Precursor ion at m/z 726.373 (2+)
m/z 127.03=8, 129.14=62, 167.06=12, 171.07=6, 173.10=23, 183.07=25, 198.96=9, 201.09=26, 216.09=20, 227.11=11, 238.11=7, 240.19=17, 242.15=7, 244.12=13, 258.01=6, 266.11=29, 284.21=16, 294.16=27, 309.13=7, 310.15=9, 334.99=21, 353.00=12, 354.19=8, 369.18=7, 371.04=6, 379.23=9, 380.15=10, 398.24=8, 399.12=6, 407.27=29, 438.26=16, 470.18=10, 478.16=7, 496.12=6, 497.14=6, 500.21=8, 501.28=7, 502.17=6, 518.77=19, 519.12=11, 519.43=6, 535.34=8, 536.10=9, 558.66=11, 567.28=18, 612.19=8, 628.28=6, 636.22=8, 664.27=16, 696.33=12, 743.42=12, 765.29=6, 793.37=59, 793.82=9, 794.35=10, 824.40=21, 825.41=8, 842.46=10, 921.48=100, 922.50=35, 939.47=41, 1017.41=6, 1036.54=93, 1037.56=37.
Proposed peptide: EATNPPVIQEEKP
How sure: 99%
Backbone bonds with an ion: 6 of 12; Neutral mass: 1450.731 Da; Cleavage: one end was not made by the enzyme
Fragment assignments: {"y9": 1036.54, "y8": 939.47, "y9 13C": 1037.56, "b2": 201.09, "b2-H2O": 183.07, "a2": 173.10, "y7-H2O": 824.40, "y9^2+": 518.77, "b3-H2O": 284.21, "y2": 244.12, "y6": 743.42, "y2-NH3": 227.11, "y7": 842.46, "y8^2+": 470.18, "b4-H2O": 398.24, "y5-H2O": 612.19, "b5-NH3": 496.12}

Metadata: The protein sample was treated with trypsin for digestion. Ions fragmented via HCD. Low-resolution MS/MS; allow 0.5 m/z on fragment masses.